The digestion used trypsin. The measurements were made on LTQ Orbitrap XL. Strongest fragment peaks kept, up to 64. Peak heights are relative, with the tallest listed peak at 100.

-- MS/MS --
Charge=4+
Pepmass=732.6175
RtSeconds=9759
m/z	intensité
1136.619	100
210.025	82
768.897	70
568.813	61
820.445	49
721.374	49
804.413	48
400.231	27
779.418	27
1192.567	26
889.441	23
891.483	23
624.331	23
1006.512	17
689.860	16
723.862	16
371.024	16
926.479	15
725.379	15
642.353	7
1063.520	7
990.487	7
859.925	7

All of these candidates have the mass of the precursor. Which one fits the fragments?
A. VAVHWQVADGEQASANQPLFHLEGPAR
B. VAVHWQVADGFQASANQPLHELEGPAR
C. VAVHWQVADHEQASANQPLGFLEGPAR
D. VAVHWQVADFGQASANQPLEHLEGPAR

Option A, VAVHWQVADGEQASANQPLFHLEGPAR.

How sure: 99%
Annotated peaks:
400.231: y(4)
568.813: y(10)²⁺
624.331: y(11)-NH3²⁺
642.353: y(6)
689.860: y(12)²⁺
721.374: b(6)
725.379: y(13)²⁺
768.897: y(14)²⁺
779.418: y(7)
804.413: y(15)²⁺
820.445: b(7)
859.925: y(16)-NH3²⁺
891.483: b(8)
926.479: y(8)
1006.512: b(9)
1063.520: b(10)
1136.619: y(10)
1192.567: b(11)